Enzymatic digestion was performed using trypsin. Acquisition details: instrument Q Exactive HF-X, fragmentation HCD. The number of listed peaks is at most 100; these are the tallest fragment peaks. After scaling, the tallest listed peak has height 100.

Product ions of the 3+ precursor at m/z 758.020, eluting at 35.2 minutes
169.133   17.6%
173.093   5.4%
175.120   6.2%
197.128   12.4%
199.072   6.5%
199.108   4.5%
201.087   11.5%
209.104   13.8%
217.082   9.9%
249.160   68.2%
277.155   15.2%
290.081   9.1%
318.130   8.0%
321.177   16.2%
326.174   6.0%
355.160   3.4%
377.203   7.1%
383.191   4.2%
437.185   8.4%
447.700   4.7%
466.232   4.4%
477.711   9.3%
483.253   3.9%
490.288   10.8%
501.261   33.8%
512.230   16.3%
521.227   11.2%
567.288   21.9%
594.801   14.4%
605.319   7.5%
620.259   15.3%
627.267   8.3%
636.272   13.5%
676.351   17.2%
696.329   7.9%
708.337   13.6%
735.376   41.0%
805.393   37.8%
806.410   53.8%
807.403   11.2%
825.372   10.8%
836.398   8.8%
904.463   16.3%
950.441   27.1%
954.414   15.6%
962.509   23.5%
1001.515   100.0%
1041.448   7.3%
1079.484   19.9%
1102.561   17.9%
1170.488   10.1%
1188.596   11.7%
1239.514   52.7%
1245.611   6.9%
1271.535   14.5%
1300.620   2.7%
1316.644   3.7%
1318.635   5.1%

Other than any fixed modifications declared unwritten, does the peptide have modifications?
Nope.

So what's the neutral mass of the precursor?
A neutral mass of 2271.038 Da follows from (m/z − 1.00728) × 3.

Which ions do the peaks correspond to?
y3 = 377.203, y4 = 490.288, y5 = 605.319, y6 = 676.351, y7 = 805.393, y8 = 904.463, y9 = 1001.515, y9++ = 501.261, y10 = 1102.561, y12 = 1318.635, b2 = 209.104, b5 = 567.288, b6 = 696.329, b7 = 825.372, b8 = 954.414, b8++ = 477.711, b9 = 1041.448, b9++ = 521.227, b10 = 1170.488, b11 = 1271.535, b11++ = 636.272, y12-H2O = 1300.620, b11-H2O++ = 627.267, internal PV-CO = 169.133, internal EA-CO = 173.093, internal PV = 197.128, internal ES-H2O = 199.072, internal TP = 199.108, internal EA = 201.087, internal ES = 217.082, internal SET = 318.130

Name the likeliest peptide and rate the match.
HAKETEEESETPVEADLTEK
Probability correct: 0.99